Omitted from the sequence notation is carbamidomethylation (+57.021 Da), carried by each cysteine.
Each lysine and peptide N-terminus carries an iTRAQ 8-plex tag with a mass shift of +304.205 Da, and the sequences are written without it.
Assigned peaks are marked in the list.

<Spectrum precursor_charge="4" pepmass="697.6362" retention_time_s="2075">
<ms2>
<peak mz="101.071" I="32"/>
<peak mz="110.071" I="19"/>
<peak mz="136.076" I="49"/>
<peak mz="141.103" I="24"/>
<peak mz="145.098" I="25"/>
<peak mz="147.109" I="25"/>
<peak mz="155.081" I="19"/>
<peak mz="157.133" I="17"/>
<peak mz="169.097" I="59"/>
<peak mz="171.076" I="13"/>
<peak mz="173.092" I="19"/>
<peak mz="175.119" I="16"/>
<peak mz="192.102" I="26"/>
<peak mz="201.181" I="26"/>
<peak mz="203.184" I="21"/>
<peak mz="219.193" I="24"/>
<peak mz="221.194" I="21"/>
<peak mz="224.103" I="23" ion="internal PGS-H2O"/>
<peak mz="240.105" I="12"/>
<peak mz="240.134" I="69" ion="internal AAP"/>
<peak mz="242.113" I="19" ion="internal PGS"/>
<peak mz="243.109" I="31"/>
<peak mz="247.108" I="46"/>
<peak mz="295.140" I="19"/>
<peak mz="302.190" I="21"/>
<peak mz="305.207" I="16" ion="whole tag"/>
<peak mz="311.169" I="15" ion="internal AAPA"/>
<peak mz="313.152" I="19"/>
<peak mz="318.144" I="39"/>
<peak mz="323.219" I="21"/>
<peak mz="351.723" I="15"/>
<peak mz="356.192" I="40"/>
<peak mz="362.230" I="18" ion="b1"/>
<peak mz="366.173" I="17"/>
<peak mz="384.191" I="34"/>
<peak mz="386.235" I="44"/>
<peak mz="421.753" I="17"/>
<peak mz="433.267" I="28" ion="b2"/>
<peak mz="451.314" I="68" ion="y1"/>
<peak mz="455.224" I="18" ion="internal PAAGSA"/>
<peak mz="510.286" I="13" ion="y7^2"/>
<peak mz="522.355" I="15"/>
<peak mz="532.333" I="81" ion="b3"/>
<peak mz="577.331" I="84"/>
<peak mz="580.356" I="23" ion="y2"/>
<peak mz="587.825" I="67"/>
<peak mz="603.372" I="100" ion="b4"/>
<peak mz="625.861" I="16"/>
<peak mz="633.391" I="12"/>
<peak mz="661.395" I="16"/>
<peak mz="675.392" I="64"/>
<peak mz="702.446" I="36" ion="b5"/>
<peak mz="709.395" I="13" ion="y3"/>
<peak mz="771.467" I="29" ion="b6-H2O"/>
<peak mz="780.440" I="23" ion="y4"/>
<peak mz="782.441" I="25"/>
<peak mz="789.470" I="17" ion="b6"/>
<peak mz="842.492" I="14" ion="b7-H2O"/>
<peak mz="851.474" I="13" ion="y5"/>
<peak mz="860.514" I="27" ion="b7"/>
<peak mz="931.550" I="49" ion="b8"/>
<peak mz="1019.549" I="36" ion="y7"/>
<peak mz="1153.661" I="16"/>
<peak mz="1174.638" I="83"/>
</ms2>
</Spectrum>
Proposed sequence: GAVAVSAAPGSAAPAAGSAPAAAEEK
Certainty: 0.90
Modifications: only the fixed ones
Chemical formula: C106[13C]14H199N33[15N]2O40
Precursor mass error: +4.8 ppm
Matched intensity: 38%
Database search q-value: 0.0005
Measured neutral mass: 2786.516 Da
Order not shown by the fragments: P9-A19, P20-A21

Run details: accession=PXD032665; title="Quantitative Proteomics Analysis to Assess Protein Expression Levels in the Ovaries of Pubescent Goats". Species sampled: Capra hircus. Recorded for this sample: strain: Anhui white goat; material: ovary; itraq mix: prepubertal and pubertal ovaries. Peptides were generated by digestion with trypsin. For these measurements the instrument was Q Exactive HF.